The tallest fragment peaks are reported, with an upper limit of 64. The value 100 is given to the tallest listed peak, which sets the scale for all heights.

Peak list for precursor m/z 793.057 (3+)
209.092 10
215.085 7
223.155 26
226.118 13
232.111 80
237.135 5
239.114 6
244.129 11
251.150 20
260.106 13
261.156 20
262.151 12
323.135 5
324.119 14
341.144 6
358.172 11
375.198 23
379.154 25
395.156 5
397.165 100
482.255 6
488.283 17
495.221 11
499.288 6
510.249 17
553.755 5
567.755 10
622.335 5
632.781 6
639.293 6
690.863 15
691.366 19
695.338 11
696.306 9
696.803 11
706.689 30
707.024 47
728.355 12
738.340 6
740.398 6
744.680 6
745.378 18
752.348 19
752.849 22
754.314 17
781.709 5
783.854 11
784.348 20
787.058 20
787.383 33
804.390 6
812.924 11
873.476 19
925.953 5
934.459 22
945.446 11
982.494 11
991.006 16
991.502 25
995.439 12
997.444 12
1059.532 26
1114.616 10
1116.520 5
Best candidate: C(cam)VHIEDKDHEQIKQEINNK (0.99)
Modified residues: carbamidomethylation on C1
Theoretical neutral mass: 2376.1492 Da
Share of listed intensity explained: 80%
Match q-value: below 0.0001
Observed mass: 2376.149 Da
Order not shown by the fragments: C1-V2, K7-D8, Q14-E15, N18-K19
Fragment assignments: y2 = 261.156, y3 = 375.198, y4 = 488.283, y6 = 745.378, y7 = 873.476, y9 = 1114.616, y10++ = 622.335, y11++ = 690.863, y15++ = 934.459, y16++ = 991.006, y17++ = 1059.532, y17+++ = 706.689, b2 = 260.106, b3 = 397.165, b4 = 510.249, b5 = 639.293, b6 = 754.314, b8 = 997.444, b9++ = 567.755, b11++ = 696.306, b12++ = 752.849, b15++ = 945.446, y2-NH3 = 244.129, y3-NH3 = 358.172, y6-NH3 = 728.355, y15-NH3++ = 925.953, y16-NH3++ = 982.494, b3-H2O = 379.154, a2 = 232.111, a4 = 482.255, parent-H2O+++ = 787.058, parent-NH3+++ = 787.383, int HI-CO = 223.155, int VH = 237.135, int HI = 251.150, int HIED = 495.221, int EQIK = 499.288, y11++ 13C = 691.366, b11++ 13C = 696.803, y17+++ 13C = 707.024, y16++ 13C = 991.502

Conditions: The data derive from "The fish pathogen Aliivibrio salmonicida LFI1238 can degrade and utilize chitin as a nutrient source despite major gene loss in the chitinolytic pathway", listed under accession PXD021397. The sample analysed here came from Aliivibrio salmonicida LFI1238. Sample conditions: strain: LFI1238; medium: minimal medium with 1% beta-chitin as sole carbon source; time: mid-exponential phase. The enzyme used for digestion was trypsin. The mass spectrometer used was Q Exactive, with HCD as the fragmentation method.